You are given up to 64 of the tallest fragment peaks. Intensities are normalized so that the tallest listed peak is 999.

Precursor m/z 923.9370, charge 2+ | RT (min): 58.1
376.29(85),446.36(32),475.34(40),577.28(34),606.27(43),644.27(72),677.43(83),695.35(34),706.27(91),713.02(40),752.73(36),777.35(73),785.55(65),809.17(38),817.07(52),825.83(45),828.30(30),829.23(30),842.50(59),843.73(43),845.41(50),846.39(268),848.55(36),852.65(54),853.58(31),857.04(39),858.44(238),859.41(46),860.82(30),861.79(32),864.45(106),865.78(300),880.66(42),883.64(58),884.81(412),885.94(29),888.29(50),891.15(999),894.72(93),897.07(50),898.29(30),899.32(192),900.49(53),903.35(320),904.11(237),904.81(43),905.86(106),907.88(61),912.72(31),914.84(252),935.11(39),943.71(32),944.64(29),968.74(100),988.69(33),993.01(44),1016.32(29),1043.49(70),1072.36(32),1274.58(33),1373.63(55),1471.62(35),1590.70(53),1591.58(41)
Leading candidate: (+229.16)-ESMEAS(+79.97)PEAMVK(+229.16)
Est. probability: 99%
Mods: a TMT 6/10/11-plex tag on the N-terminus, phosphorylation on S6 and a TMT 6/10/11-plex tag on K12
Error: -3.5 ppm
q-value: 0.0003
Protein match: MAP7 domain-containing protein 3 (MAP7D3, Q8IWC1)
Protein's organism: Homo sapiens
Precursor neutral mass: 1845.859 Da
Explained peaks: 376.29 [y(1)], 475.34 [y(2)], 606.27 [y(3)], 677.43 [y(4)], 903.35 [y(6)], 446.36 [b(2)], 577.28 [b(3)], 706.27 [b(4)], 777.35 [b(5)], 1043.49 [y(8)-98], 846.39 [b(6)-98], 1072.36 [b(8)-98], 1274.58 [b(10)-98], 1373.63 [b(11)-98], 914.84 [precursor-18^2]

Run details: Organism: Homo sapiens. Sample details: strain: HEK293T; material: cells; extract: phosphopeptide enrichment (Fe-NTA); fraction: 4. The protease here was trypsin. Instrument: Orbitrap Fusion Lumos, CID. Low-resolution MS/MS; allow 0.5 m/z on fragment masses.